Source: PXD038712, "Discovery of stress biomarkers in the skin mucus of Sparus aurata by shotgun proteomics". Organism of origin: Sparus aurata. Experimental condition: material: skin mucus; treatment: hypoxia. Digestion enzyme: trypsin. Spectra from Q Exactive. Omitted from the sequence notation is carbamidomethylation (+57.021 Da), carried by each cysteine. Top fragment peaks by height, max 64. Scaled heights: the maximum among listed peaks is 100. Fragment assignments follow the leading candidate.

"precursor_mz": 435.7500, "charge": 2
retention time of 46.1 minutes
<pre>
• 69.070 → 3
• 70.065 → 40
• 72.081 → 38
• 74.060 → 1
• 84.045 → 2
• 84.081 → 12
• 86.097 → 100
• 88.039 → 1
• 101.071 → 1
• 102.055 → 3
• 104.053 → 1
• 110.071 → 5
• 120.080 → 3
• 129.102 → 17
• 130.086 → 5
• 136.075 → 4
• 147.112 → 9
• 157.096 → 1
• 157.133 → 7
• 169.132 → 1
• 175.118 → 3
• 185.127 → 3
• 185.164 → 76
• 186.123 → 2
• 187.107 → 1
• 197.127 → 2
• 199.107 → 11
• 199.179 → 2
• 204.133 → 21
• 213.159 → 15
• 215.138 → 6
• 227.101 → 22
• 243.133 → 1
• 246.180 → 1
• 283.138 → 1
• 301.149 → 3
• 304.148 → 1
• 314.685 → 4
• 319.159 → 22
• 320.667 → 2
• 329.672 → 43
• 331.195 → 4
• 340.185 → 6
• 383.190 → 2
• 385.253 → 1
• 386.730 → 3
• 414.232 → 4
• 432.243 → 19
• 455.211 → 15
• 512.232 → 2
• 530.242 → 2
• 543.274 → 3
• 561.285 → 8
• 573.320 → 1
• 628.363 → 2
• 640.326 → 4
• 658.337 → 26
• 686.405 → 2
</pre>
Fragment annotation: 147.112 -> y1 +K; 246.180 -> y2 +V; 561.285 -> y5 +DEA; 129.102 -> y1-18; 130.086 -> y1-17; 543.274 -> y5-18; 512.232 -> internal PVDEA; 70.065 -> imm P; 72.081 -> imm V; 84.045 -> imm E-18; 84.081 -> imm K-17; 86.097 -> imm L/I; 88.039 -> imm D; 102.055 -> imm E
Likeliest peptide: IPVDEAVK [very low]; or LPEVDLGK [very low]
More than one peptide fits the precursor and some of the fragments.
Observed mass: 869.485 Da